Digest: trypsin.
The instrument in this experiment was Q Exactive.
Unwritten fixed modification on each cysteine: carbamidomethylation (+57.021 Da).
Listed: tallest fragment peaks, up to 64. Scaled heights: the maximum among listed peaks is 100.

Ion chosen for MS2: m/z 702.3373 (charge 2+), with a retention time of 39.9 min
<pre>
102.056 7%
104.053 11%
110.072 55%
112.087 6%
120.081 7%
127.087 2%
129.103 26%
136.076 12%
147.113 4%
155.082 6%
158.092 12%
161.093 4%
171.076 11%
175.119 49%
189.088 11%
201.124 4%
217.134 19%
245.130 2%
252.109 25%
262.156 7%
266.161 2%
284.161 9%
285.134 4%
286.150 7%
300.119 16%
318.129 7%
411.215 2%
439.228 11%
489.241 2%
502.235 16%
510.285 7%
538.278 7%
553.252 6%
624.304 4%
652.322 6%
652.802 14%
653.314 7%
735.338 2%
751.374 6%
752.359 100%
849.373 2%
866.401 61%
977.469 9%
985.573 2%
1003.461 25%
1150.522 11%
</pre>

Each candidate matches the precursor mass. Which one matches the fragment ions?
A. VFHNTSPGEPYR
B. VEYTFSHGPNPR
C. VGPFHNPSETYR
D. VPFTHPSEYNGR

C; VGPFHNPSETYR. b and y ions matched in the spectrum: 2 for A, 2 for B, 10 for C and 2 for D.

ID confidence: 99%
Fragment annotation: immonium E (102.056), immonium H (110.072), immonium R-NH3 (112.087), immonium F (120.081), GP-CO internal (127.087), a2 (129.103), immonium Y (136.076), GP internal (155.082), y1-NH3 (158.092), y1 (175.119), PF-CO internal (217.134), PF internal (245.130), HN internal (252.109), FH internal (285.134), SET-H2O internal (300.119), SET internal (318.129), y3 (439.228), y8²⁺ (502.235), a5 (510.285), b5 (538.278), b6 (652.322), y11²⁺ (652.802), y6-NH3 (735.338), y6 (752.359), y7-NH3 (849.373), y7 (866.401), y8 (1003.461), y9 (1150.522)